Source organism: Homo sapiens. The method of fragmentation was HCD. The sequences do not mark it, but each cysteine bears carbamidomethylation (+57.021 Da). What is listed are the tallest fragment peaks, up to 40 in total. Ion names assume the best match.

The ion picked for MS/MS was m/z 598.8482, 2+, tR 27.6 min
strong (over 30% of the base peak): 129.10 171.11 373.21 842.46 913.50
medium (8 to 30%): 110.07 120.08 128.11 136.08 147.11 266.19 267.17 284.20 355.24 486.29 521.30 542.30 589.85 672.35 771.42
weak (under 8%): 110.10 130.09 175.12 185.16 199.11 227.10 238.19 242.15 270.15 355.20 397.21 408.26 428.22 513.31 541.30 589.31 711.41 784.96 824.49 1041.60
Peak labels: 147.11 [y1], 373.21 [y3], 486.29 [y4], 672.35 [y6], 771.42 [y7], 842.46 [y8], 913.50 [y9], 1041.60 [y10], 521.30 [y10 2+], 284.20 [b2], 355.24 [b3], 711.41 [b7], 824.49 [b8], 129.10 [y1-H2O], 130.09 [y1-NH3], 355.20 [y3-H2O], 266.19 [b2-H2O], 267.17 [b2-NH3], 408.26 [b4-H2O], 128.11 [a1], 589.85 [precursor-H2O 2+], 171.11 [int AV], 199.11 [int PE-CO], 227.10 [int PE], 242.15 [int AAV], 397.21 [int GELP]
Sequence: [Acetyl]-LKAAVGELPEK 0.99
Modifications: acetylation on the N-terminus; Theoretical neutral mass: 1195.6812 Da; Precursor mass error: +0.5 ppm; Cleavages seen: 8 of 10; Neutral mass: 1195.682 Da